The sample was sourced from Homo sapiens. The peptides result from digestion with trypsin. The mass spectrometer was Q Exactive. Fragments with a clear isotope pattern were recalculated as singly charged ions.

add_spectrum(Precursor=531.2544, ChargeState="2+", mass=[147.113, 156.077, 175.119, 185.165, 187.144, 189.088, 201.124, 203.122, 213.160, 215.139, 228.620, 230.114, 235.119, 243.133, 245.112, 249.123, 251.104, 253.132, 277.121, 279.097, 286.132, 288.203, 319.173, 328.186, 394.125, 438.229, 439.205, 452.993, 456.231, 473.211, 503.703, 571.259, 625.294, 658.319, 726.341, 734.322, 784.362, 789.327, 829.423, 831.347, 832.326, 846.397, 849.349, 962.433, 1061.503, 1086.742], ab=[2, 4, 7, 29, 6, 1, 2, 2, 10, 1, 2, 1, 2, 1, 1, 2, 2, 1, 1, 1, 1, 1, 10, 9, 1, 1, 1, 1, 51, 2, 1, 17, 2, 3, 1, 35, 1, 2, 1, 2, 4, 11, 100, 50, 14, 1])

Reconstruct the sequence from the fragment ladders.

Precursor record: m/z 531.2544 | charge 2+ | neutral mass 1060.494 Da.

y ladder (C-terminus first), start = water + proton (19.018):
y1 175.119: +156.101 = R
y3 319.173: +144.054 = possibly G + S
y4 456.231: +137.058 = H
y5 571.259: +115.028 = D
y6 734.322: +163.063 = Y
y7 849.349: +115.027 = D
y8 962.433: +113.084 = L/I
Last y ion to MH+: 99.07 = V

Starting from a proton (1.007), the b series reads from the N-terminus:
b2 213.160: +212.153 = possibly L/I + V
b3 328.186: +115.026 = D

Combined: VLDYDH{144.054}R. These steps give only the mass of each gap. Read L as L or I.

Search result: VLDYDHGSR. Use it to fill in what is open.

The gap of 144.054 is GS, calculated 144.053.
The peptide's calculated mass is 1060.494 Da.

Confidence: firm
Peaks accounted for: 175.119 = y1, 185.165 = a2, 213.160 = b2, 228.620 = y4(2+), 251.104 = int. DY-CO, 279.097 = int. DY, 286.132 = y5(2+), 319.173 = y3, 328.186 = b3, 394.125 = int. DYD, 439.205 = y4-NH3, 456.231 = y4, 473.211 = y8-NH3(2+), 571.259 = y5, 734.322 = y6, 832.326 = y7-NH3, 849.349 = y7, 962.433 = y8, 1061.503 = p